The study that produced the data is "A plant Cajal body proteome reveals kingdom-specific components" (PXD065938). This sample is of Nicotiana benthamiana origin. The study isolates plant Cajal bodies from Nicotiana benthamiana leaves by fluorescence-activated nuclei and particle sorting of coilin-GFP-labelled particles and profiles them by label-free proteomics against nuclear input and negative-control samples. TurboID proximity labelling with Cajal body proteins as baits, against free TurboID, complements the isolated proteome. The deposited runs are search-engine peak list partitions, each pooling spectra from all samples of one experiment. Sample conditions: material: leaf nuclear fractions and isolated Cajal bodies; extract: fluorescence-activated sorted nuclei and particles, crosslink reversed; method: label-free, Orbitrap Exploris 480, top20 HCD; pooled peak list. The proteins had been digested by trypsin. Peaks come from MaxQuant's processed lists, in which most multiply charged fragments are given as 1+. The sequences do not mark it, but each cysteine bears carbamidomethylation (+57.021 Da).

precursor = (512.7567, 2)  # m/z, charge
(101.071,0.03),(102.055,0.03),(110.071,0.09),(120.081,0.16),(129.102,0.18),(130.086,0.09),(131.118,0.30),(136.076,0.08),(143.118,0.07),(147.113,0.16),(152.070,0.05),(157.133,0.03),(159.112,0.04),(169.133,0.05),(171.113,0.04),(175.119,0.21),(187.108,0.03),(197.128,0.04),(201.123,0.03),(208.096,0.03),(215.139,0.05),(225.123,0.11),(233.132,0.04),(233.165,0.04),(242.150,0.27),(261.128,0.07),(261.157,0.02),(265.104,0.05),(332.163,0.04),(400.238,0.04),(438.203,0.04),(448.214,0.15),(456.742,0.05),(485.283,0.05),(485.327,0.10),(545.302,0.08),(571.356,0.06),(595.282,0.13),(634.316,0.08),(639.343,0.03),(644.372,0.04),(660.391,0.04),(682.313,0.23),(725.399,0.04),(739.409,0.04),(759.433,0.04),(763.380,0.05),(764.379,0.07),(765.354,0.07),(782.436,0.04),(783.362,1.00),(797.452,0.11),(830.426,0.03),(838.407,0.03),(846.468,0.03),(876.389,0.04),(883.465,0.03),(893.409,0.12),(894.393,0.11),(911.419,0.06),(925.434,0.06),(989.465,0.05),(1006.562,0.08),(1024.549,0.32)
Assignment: LQTSFGTDR
Confidence: firm
Modifications: none; Calculated monoisotopic mass: 1023.4985 Da; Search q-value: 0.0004; Observed mass: 1023.499 Da; Stretches of unproven order: T7-D8
Labelled peaks: 101.071 = Imm-Q, 120.081 = Imm-F, 175.119 = y1, 225.123 = b2-17, 242.150 = b2, 448.214 = y4, 595.282 = y5, 634.316 = b6, 682.313 = y6, 765.354 = y7-18, 783.362 = y7, 893.409 = y8-18, 894.393 = y8-17, 911.419 = y8